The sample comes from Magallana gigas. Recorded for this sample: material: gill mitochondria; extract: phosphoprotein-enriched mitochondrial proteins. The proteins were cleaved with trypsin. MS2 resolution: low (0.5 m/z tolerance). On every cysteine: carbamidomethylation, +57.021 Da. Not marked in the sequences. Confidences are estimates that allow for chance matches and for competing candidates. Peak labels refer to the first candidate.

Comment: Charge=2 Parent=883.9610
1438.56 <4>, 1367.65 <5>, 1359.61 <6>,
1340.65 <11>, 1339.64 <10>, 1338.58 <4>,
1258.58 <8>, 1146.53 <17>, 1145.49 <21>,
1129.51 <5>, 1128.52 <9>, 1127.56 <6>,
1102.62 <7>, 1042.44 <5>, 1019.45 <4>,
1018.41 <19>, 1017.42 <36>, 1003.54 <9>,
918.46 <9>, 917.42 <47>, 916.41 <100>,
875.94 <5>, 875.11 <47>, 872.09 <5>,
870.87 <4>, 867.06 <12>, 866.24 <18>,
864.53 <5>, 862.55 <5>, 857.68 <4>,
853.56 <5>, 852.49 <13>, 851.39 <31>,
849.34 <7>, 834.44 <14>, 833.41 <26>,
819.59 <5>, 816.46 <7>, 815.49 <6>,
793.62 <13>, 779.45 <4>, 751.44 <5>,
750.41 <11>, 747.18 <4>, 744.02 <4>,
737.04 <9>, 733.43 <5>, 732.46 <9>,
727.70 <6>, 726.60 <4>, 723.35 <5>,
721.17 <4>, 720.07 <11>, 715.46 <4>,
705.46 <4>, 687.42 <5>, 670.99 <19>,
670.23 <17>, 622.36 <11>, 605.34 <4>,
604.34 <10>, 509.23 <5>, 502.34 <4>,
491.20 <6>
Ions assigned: 491.20 -> b4-H2O | 509.23 -> b4 | 604.34 -> b5-H2O | 605.34 -> b5-H2O isotope | 622.36 -> b5 | 732.46 -> b6-H2O | 737.04 -> y13++ | 750.41 -> b6 | 751.44 -> b6 isotope | 833.41 -> b7-H2O | 834.44 -> b7-H2O isotope | 851.39 -> b7 | 852.49 -> b7 isotope | 875.11 -> p-H2O++ | 916.41 -> y8 | 917.42 -> y8 isotope | 1017.42 -> y9 | 1018.41 -> y9 isotope | 1127.56 -> y10-H2O | 1128.52 -> b10-H2O | 1145.49 -> y10 | 1258.58 -> y11 | 1359.61 -> y12
Likeliest peptide: FFLTLQTPPTSLDMR (99%)
Molecular formula: C81H127N19O23S | Error: +0.1 ppm | Matched intensity: 61% | Order taken from the database: P8-R15